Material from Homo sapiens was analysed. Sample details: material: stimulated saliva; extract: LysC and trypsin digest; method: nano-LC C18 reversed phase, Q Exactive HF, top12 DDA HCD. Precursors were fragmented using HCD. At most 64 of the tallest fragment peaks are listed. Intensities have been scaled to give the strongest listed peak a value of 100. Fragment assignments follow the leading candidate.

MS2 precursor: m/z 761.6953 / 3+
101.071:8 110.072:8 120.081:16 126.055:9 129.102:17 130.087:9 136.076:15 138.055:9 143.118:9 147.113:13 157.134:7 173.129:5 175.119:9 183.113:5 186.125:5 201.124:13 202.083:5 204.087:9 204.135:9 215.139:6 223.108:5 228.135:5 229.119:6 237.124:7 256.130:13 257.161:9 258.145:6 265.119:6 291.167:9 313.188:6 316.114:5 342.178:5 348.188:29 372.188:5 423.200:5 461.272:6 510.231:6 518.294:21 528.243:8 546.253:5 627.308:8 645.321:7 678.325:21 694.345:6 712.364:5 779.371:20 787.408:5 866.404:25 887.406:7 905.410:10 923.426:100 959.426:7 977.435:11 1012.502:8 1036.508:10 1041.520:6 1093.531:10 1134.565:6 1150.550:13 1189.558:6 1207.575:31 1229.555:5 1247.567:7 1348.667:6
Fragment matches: {"y1 +K": 147.113, "y2 +G": 204.135, "y3 +S": 291.167, "y4 +G": 348.188, "y5 +L": 461.272, "y6 +G": 518.294, "y7 +C[Carbamidomethyl]": 678.325, "y8 +T": 779.371, "y9 +S": 866.404, "y10 +G": 923.426, "y11 +L": 1036.508, "y12 +G": 1093.531, "y13 +G": 1150.550, "y14 +G": 1207.575, "b7": 546.253, "b8 +V": 645.321, "b12": 977.435, "b16": 1247.567, "y1-H2O": 129.102, "y1-NH3": 130.087, "y2-H2O": 186.125, "y10-H2O": 905.410, "y14-H2O": 1189.558, "b3-H2O": 256.130, "b7-H2O": 528.243, "b8-H2O": 627.308, "b12-H2O": 959.426, "b16-H2O": 1229.555, "GGS internal": 202.083, "GGL internal": 228.135, "SAV internal": 258.145}
Best match: SSVGGSAVMSGGVGGGLGSTC[Carbamidomethyl]GLGSGK (0.99)
Mods: carbamidomethylation on C21; Formula: C90H155N29O36S2; Monoisotopic mass: 2282.0631 Da; Mass error: +0.4 ppm; Bond coverage: 17 of 26; Taxon: Homo sapiens; Neutral mass: 2282.064 Da; Stretches of unproven order: S1-A7, M9-G12